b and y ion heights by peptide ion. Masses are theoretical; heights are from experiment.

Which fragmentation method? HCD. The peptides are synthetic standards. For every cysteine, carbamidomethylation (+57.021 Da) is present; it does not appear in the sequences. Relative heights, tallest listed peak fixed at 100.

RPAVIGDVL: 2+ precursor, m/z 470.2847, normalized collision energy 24
132.10 39 y1
231.17 10 y2
254.16 1 b2
269.18 1 b5++
325.20 1 b3
346.20 1 y3
355.20 29 b7++
403.22 1 y4
404.74 13 b8++
424.27 11 b4
516.30 3 y5
537.35 12 b5
594.37 3 b6
709.40 100 b7
808.47 74 b8

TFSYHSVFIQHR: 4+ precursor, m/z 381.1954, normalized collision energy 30
156.59 8 y2++
175.12 60 y1
249.12 3 b2
277.16 4 y4++
312.18 61 y2
341.85 11 y8+++
350.70 14 y5++
396.21 3 y9+++
425.22 4 y10+++
440.24 100 y3
443.75 4 y7++
512.28 29 y8++
553.32 43 y4
637.33 8 y10++
700.39 47 y5
799.46 20 y6
886.49 38 y7

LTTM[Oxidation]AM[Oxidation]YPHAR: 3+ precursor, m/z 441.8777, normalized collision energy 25
175.12 40 y1
215.14 39 b2
240.64 7 y4++
246.16 10 y2
322.17 3 y5++
383.21 11 y3
395.69 9 y6++
431.21 41 y7++
480.27 67 y4
504.72 49 y8++
555.25 100 y9++
605.77 44 y10++
643.33 31 y5
790.37 12 y6
861.40 39 y7
1008.44 3 y8

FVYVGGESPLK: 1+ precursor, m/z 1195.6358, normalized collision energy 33
147.11 11 y1
247.14 33 b2
260.20 10 y2
357.25 81 y3
410.21 60 b3
444.28 100 y4
509.28 11 b4
566.30 5 b5
573.32 11 y5
623.32 7 b6
630.35 32 y6
687.37 90 y7
752.36 13 b7
786.44 40 y8
839.39 17 b8
936.45 5 b9
949.50 49 y9
1048.57 7 y10
1049.53 5 b10

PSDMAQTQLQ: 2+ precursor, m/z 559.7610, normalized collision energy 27
147.08 100 y1
185.09 3 b2
260.16 74 y2
300.12 21 b3
388.22 7 y3
431.16 15 b4
489.27 24 y4
502.20 28 b5
617.33 3 y5
630.26 50 b6
688.36 3 y6
731.30 10 b7
859.36 33 b8
972.45 22 b9

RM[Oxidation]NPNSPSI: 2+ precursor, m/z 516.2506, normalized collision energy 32
132.10 13 y1
219.13 18 y2
258.12 1 b4++
304.14 5 b2
315.14 7 b5++
316.19 82 y3
358.66 21 b6++
403.22 11 y4
407.19 1 b7++
418.19 40 b3
450.70 3 b8++
515.24 1 b4
614.31 4 y6
629.28 36 b5
716.31 100 b6
728.36 1 y7
813.37 1 b7
900.40 16 b8

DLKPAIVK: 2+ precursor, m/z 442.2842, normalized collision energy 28
147.11 24 y1
229.12 7 b2
246.18 15 y2
264.18 2 y5++
328.23 22 y6++
357.21 2 b3
359.27 3 y3
384.77 33 y7++
430.30 3 y4
525.30 6 b5
527.36 100 y5
638.39 20 b6
655.45 33 y6
737.46 9 b7
768.53 1 y7